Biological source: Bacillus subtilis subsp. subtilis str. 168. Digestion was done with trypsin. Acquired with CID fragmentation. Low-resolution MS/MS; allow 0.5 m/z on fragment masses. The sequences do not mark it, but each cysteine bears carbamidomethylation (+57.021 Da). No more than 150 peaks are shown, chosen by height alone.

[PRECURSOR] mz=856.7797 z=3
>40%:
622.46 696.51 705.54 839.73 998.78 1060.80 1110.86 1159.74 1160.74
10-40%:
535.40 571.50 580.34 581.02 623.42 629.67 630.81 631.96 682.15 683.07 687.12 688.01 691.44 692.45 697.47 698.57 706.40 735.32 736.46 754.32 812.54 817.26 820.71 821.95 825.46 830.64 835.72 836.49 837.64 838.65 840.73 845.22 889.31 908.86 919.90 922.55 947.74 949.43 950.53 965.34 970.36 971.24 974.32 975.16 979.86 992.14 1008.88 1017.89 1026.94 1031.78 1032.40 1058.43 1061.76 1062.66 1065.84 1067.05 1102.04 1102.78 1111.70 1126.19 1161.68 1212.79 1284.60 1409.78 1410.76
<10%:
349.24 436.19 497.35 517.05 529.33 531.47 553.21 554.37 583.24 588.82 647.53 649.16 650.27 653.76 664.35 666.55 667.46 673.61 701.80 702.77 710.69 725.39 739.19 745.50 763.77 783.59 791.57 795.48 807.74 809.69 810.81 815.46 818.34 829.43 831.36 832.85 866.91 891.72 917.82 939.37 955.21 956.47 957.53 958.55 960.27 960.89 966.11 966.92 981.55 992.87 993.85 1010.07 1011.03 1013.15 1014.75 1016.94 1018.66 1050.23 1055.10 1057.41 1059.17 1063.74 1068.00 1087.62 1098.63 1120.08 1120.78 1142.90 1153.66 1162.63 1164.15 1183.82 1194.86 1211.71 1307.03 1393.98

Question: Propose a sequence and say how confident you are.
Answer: DPEISRYSLNSFPILTLSVSSDK [very high]

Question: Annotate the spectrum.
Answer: 1159.74 is y11; 1110.86 is b20^2; 696.51 is b12-18^2; 1160.74 is y11 M+1; 705.54 is b12^2; 622.46 is y6; 836.49 is y8; 580.34 is y11^2; 949.43 is y9; 974.32 is b17^2; 1409.78 is b12; 1067.05 is b19^2; 1410.76 is b12 M+1; 623.42 is y6 M+1; 1017.89 is b18^2; 837.64 is y8 M+1; 1062.66 is y10; 631.96 is b11^2; 535.40 is y5; 950.53 is y9 M+1; 1211.71 is b22^2; 917.82 is b16^2; 1063.74 is y10 M+1; 531.47 is b9^2; 436.19 is y4; 349.24 is y3

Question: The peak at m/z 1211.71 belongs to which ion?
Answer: For m/z 1211.71, the assignment is b22^2: the first 22 residues (DPEISRYSLNSFPILTLSVSSD), charge 2+.